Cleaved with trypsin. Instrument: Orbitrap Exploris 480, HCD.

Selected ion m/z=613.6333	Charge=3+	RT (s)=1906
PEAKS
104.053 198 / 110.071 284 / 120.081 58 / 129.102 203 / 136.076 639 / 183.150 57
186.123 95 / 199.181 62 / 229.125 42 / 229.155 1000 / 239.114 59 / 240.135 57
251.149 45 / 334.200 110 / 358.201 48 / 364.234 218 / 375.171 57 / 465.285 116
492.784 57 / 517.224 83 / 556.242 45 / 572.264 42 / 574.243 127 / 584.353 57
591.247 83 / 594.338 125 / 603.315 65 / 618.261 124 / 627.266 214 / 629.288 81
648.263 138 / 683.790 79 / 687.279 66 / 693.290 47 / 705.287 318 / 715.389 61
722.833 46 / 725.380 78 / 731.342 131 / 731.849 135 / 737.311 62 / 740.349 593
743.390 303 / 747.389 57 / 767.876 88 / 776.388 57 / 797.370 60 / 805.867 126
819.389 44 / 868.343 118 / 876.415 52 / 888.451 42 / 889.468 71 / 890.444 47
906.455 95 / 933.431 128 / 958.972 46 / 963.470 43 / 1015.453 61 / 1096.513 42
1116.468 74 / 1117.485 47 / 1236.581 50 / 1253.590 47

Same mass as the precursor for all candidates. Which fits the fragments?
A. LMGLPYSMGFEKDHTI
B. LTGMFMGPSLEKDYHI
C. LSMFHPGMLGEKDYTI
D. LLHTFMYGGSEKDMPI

Option: D; peptide: LLHTFMYGGSEKDMPI. In terms of matched b and y ions, the counts are 0 for A, 0 for B, 0 for C and 14 for D.

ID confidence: firm, 99%
Fragment matches: 104.053: immonium M, 110.071: immonium H, 120.081: immonium F, 136.076: immonium Y, 199.181: a2, 229.155: y2, 239.114: internal-HT, 251.149: internal-LH, 364.234: b3, 375.171: internal-KDM, 465.285: b4, 517.224: internal-HTFM, 594.338: b5-H2O, 603.315: y5, 725.380: b6-H2O, 731.342: b13-H2O++, 731.849: b13-NH3++, 740.349: b13++, 743.390: b6, 797.370: b14-NH3++, 805.867: b14++, 819.389: y7, 876.415: y8, 888.451: b7-H2O, 906.455: b7, 933.431: y9, 963.470: b8, 1096.513: y10, 1236.581: b11